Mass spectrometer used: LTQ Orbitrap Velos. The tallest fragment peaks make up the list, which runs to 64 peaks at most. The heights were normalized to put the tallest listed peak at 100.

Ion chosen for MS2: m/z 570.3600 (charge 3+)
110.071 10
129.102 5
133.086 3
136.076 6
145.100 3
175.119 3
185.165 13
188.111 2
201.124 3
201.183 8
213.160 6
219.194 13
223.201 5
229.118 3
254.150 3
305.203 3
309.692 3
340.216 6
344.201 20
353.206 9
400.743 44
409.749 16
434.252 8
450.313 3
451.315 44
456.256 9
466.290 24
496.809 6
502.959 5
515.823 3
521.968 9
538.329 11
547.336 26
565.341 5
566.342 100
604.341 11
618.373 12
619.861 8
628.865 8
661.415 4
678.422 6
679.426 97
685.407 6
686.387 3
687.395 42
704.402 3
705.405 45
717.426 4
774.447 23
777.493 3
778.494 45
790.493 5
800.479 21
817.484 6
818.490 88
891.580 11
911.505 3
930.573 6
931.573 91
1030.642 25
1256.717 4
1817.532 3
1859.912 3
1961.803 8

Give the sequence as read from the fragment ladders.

From precursor m/z 570.3600 and charge 3+, the neutral mass comes to 1708.058 Da.

y series (read from the C-terminus; start 19.018, water plus a proton):
y1 451.315: +432.297 = K(+304.21)
y2 566.342: +115.027 = D
y3 679.426: +113.084 = L/I
y4 778.494: +99.068 = V
y5 891.580: +113.086 = L/I
Step from the final y ion to the whole peptide (MH+): 817.49 = an unresolved gap

b-ion ladder, read starting at the N-terminus, from a single proton (1.007):
b1 434.252: +433.245 = E with the terminal +304.21
b2 547.336: +113.084 = L/I
b3 618.373: +71.037 = A
b4 705.405: +87.032 = S
b5 818.490: +113.085 = L/I
b6 931.573: +113.083 = L/I
b7 1030.642: +99.069 = V
MH+ - H2O - last b ion: 660.41 = an unresolved gap

Result: [+304.2054]-EIASLLVLDK[+304.2054], 1708.060 Da (calculated). These steps cannot tell L from I.

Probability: 99%
Ions assigned: 185.165 = internal LV-28; 201.124 = internal SL; 213.160 = internal LV; 229.118 = internal LD; 340.216 = y3^2+; 434.252 = b1; 451.315 = y1; 547.336 = b2; 566.342 = y2; 618.373 = b3; 661.415 = y3-18; 679.426 = y3; 687.395 = b4-18; 705.405 = b4; 778.494 = y4; 790.493 = a5; 800.479 = b5-18; 818.490 = b5; 891.580 = y5; 931.573 = b6; 1030.642 = b7